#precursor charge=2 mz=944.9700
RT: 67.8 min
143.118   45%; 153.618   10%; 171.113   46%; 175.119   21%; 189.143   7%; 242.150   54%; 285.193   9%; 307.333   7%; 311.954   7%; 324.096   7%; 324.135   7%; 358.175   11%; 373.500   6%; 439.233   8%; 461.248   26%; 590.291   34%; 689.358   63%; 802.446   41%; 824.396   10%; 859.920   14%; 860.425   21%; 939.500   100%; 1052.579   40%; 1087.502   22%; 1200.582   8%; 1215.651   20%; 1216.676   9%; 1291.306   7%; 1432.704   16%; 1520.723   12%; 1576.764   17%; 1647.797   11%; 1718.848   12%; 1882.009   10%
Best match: AVAAGSGC[Carbamidomethyl]YIHIVENTAR
Certainty: firm, 99%
Molecular formula: C80H129N25O26S
Mass error: -0.4 ppm
Intensity explained: 85%
Bonds covered: 12 of 17
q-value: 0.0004
Precursor neutral mass: 1887.925 Da
Stretches of unproven order: A1-V2, G5-S6, G7-C8, N15-A17
Identified fragments: 175.119 is y1+, 461.248 is y4+, 590.291 is y5+, 689.358 is y6+, 802.446 is y7+, 939.500 is y8+, 1052.579 is y9+, 1215.651 is y10+, 1432.704 is y12+, 1576.764 is y14+, 1647.797 is y15+, 824.396 is y15++, 1718.848 is y16+, 859.920 is y16++, 171.113 is b2+, 242.150 is b3+, 1087.502 is b11+, 1200.582 is b12+, 439.233 is b6-H2O+, 143.118 is a2+, 860.425 is y16++ iso1

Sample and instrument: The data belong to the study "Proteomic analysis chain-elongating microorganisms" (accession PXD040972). The sample: organism: Clostridium kluyveri-dominated enrichment culture; material: cell pellet; medium: mineral medium. The digestion used trypsin. Instrument: Q Exactive; fragmentation: HCD.